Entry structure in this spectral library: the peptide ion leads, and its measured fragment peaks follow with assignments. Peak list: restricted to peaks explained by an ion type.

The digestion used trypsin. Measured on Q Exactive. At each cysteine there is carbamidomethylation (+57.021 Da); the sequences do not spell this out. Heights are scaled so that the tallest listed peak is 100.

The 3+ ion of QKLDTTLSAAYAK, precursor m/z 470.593
	101.071 14 a1
	101.108 6 immonium K
	120.081 3 b2-H2O++
	129.102 90 y1-H2O
	130.086 35 y1-NH3
	131.082 34 int SA-CO
	136.076 100 immonium Y
	147.113 64 y1
	159.077 45 int SA
	200.139 15 y2-H2O
	201.124 11 y2-NH3
	207.113 30 int AY-CO
	212.103 7 int SAA-H2O
	218.150 82 y2
	229.118 6 int LD
	230.114 63 int SAA
	235.108 25 int AY
	239.150 18 b2-H2O
	240.134 24 b2-NH3
	254.150 7 int LSA-H2O
	262.147 5 y5++
	272.161 6 int LSA
	306.145 21 int AAY
	353.219 13 b3-NH3
	370.245 8 b3
	377.182 6 int AAYA
	381.213 44 y3
	393.177 17 int SAAY
	452.251 36 y4
	467.261 7 b4-H2O
	468.246 13 b4-NH3
	523.288 26 y5
	569.294 5 b5-NH3
	610.319 63 y6
	669.356 17 b6-H2O
	723.401 8 y7
Posterior probability: 0.99

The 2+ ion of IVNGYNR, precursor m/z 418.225
	136.076 39 immonium Y
	158.092 12 y1-NH3
	172.072 18 int NG
	175.119 33 y1
	185.165 100 a2
	272.135 24 y2-NH3
	289.162 6 y2
	509.247 19 y4
	606.264 26 y5-NH3
	623.289 88 y5
	722.357 26 y6
Posterior probability: 0.99